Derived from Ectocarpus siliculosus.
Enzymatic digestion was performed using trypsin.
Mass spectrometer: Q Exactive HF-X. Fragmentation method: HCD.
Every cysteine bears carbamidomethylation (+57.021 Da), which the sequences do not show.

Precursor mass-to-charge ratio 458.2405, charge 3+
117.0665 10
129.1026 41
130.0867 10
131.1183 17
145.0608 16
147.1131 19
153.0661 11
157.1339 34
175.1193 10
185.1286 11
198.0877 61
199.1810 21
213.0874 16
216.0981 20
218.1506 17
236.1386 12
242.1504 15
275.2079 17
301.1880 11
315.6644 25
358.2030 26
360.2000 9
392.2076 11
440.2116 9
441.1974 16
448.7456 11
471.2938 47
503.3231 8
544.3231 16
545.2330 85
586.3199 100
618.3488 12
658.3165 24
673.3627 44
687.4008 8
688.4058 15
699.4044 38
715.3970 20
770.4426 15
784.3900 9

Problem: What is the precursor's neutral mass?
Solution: Taking the proton mass 1.00728 off the m/z and then multiplying by 3 gives 1371.700 Da.

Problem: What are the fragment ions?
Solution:
  147.1131 y1 +K
  275.2079 y2 +K
  503.3231 y4 +ID
  618.3488 y5 +D
  715.3970 y6 +P
  358.2030 y6^2
  545.2330 b5
  658.3165 b6 +I
  129.1026 y1-H2O
  130.0867 y1-NH3
  441.1974 internal-DIPD

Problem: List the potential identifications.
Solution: ADRSDIPDIDKK
Estimated confidence: 99%
Other contenders: none in contention

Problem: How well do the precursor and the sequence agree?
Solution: The m/z calculates to 458.2404, so the error is +0.2 ppm.

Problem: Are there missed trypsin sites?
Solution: Cleavage did not occur after R3 and K11; the total is 2.

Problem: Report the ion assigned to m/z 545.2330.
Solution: m/z 545.2330, ion b5, the first 5 residues (ADRSD), charge 1+.

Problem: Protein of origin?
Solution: Autophagy-related protein (Atg8, D7G2U5), residues 35 to 46.